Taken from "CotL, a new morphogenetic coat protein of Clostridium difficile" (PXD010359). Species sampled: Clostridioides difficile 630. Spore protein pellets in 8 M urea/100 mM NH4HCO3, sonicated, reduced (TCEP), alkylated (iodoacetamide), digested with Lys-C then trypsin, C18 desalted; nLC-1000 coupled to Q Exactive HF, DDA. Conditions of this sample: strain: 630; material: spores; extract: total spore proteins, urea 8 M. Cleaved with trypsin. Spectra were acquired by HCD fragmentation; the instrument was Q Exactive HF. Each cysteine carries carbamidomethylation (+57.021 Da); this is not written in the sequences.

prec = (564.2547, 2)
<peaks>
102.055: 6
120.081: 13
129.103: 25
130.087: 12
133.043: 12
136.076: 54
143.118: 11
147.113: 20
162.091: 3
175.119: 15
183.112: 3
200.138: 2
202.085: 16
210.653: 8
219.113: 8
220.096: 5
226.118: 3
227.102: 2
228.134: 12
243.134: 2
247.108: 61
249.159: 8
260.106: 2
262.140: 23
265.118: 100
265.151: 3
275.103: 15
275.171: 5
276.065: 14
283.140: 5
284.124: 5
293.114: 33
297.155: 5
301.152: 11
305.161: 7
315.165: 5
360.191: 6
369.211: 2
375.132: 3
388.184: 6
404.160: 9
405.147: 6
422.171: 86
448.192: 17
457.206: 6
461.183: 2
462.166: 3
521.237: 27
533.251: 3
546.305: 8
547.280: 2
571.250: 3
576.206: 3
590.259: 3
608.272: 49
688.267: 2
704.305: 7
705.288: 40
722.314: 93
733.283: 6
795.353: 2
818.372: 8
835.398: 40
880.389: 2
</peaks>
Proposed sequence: EYINSVCDK [very high, 99%]
Modified residues: only the fixed ones
Bond coverage: 7 of 8
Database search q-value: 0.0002
Protein: Nuclease SbcCD subunit C (sbcC, Q18AP3)
Location: 62-70
Taxon: Clostridioides difficile
Stretches of unproven order: E1-Y2
What each peak is: y1 (147.113); y2 (262.140); y3 (422.171); y4 (521.237); y5 (608.272); y6 (722.314); y7 (835.398); b2 (293.114); y1-H2O (129.103); y1-NH3 (130.087); y3-H2O (404.160); y3-NH3 (405.147); y5-H2O (590.259); y6-H2O (704.305); y6-NH3 (705.288); y7-NH3 (818.372); b2-H2O (275.103); b3-H2O (388.184); a1 (102.055); a2 (265.118); internal IN-CO (200.138); internal IN (228.134); internal VC (260.106); internal CD (276.065); internal NSV-H2O (283.140); internal INS-H2O (297.155); internal NSV (301.152); internal INS (315.165); internal VCD (375.132); internal NSVC (461.183); internal SVCD (462.166); C(cam) immonium (133.043); Y immonium (136.076)